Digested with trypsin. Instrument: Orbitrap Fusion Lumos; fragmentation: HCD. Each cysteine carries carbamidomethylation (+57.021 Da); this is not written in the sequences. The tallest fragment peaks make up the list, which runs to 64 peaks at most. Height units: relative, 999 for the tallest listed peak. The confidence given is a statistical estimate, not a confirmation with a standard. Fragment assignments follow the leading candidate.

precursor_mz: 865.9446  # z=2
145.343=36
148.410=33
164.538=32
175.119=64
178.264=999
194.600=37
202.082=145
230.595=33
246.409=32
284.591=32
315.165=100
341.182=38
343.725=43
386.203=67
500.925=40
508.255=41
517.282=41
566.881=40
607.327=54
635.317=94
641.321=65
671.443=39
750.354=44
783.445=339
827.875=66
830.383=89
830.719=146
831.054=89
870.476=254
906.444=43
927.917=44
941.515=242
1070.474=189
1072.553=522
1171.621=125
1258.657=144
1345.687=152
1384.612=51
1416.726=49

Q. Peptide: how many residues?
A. 18 amino acid residues.

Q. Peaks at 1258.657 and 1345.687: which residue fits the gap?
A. Subtraction gives 87.030, which matches the residue mass of serine (S) (87.032).

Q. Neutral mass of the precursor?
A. Applying (m/z − 1.00728) × 2 yields 1729.875 Da.

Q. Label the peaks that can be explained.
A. 1072.55 is y11; 783.45 is y8; 870.48 is y9; 941.52 is y10; 1345.69 is y14; 202.08 is b2; 1258.66 is y13; 1171.62 is y12; 315.17 is b3; 386.20 is b4; 641.32 is b7-H2O; 175.12 is y1; 1416.73 is y15

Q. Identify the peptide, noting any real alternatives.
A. SNIASSVMASPGGLNAVR (very strong)

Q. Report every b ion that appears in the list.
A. b2, b3 and b4.